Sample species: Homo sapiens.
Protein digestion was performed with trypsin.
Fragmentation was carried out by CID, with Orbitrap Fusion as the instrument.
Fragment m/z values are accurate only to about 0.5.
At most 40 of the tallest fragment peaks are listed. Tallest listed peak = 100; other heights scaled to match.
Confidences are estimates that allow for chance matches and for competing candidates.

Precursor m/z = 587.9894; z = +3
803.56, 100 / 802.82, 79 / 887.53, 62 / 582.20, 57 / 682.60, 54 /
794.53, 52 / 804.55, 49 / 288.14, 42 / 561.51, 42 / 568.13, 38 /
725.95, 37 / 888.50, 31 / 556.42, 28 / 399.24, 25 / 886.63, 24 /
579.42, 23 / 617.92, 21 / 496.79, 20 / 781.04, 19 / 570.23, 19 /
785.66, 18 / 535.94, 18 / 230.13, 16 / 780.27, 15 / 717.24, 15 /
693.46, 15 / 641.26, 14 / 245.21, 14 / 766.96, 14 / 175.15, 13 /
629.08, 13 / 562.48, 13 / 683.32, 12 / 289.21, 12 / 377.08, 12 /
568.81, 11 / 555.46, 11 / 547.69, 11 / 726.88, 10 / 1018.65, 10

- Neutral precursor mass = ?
  Computed: 1760.946 Da. Method: (m/z − 1.00728) × 3.

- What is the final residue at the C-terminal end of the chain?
  Arginine, R.

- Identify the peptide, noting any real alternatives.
  (tmt)-FEK(tmt)EELESHR [very strong, 99%]

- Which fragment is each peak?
  175.15 is y1; 399.24 is y3; 496.79 is b4^2+; 561.51 is b5^2+; 582.20 is p-18^3+; 617.92 is b6^2+; 629.08 is y8^2+; 641.26 is y5; 682.60 is b7^2+; 693.46 is y9^2+; 725.95 is b8^2+; 785.66 is b9-18^2+; 794.53 is b9^2+

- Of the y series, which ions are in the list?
  y1, y3, y5, y8 and y9.